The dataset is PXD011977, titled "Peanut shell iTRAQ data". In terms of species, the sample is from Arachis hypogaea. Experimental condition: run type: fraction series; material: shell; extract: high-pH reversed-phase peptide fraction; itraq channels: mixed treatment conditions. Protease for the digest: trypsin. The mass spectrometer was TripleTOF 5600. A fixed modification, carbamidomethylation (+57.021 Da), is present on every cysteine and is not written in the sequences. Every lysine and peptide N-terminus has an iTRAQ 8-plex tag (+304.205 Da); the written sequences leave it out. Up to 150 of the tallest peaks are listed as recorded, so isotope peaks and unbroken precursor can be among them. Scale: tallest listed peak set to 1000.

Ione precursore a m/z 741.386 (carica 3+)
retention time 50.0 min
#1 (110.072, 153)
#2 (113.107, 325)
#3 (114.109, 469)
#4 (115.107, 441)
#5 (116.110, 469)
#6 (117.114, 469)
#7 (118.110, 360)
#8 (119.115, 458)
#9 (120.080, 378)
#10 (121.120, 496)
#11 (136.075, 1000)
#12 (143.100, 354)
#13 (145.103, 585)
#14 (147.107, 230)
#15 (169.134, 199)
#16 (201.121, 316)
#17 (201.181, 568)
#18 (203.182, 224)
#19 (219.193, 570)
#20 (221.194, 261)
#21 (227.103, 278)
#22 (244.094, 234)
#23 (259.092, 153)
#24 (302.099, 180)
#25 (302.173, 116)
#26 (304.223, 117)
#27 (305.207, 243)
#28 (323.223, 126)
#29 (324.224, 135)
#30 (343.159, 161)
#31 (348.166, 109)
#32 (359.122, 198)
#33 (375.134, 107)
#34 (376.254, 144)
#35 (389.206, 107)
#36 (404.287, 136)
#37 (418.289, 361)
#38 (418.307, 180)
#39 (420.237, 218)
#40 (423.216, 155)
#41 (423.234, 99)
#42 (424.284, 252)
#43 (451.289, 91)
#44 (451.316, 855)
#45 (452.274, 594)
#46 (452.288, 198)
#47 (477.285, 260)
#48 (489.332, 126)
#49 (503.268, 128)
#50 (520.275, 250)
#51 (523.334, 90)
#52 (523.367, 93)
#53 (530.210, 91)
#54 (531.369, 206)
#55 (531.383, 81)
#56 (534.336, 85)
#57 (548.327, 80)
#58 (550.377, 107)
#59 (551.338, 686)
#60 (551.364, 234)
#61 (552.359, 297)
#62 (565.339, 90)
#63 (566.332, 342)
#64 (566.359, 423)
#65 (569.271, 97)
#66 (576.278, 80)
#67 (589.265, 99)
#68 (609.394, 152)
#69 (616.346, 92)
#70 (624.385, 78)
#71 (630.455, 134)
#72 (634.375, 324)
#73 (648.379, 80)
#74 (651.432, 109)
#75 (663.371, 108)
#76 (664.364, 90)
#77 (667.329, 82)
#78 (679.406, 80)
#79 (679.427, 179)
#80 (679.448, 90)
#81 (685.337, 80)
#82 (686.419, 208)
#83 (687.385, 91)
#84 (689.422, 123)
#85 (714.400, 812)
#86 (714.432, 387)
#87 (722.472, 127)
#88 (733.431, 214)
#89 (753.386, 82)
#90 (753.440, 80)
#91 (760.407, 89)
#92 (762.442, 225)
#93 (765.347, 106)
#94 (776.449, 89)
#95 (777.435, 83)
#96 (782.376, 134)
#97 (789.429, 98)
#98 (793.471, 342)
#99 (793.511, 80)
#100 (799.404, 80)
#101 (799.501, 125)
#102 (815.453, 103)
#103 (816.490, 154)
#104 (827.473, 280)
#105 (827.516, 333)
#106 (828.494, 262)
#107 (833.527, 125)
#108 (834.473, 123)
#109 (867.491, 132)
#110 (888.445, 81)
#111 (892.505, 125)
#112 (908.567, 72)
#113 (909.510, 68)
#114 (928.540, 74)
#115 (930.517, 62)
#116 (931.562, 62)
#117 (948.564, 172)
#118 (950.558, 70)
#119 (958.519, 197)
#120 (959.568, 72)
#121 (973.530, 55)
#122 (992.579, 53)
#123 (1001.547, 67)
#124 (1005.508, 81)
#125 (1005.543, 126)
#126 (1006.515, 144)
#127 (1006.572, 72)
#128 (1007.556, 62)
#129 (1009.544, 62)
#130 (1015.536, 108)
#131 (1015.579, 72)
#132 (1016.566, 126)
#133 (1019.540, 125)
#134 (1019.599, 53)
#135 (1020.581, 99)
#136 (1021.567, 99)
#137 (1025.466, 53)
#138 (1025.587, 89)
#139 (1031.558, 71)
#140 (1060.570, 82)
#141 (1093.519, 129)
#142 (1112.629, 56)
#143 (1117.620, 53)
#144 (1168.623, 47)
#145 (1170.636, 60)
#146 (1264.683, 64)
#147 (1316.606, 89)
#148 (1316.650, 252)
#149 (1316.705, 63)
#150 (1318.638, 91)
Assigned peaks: [(451.316, "y1 +K"), (566.332, "y2 +D"), (679.427, "y3 +L"), (793.471, "y4 +N"), (1021.567, "y6 +DI"), (452.274, "b1 +F"), (551.338, "b2 +V"), (714.400, "b3 +Y"), (827.473, "b4 +L"), (958.519, "b5 +M"), (1015.536, "b6 +G"), (1316.650, "b9 +ADD"), (548.327, "y2-H2O"), (776.449, "y4-NH3"), (424.284, "a1"), (686.419, "a3"), (343.159, "internal DIN"), (136.075, "immonium Y"), (305.207, "tag ion"), (113.107, "tag reporter"), (114.109, "tag reporter"), (115.107, "tag reporter"), (116.110, "tag reporter"), (117.114, "tag reporter"), (118.110, "tag reporter"), (119.115, "tag reporter"), (121.120, "tag reporter")]
First choice: FVYLMGADDINLDK
Confidence: 99%
Chemical formula: C87[13C]14H160N22[15N]2O29S | Calculated monoisotopic mass: 2221.1914 Da | Backbone bonds with an ion: 12 of 13 | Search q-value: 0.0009 | Neutral mass: 2221.136 Da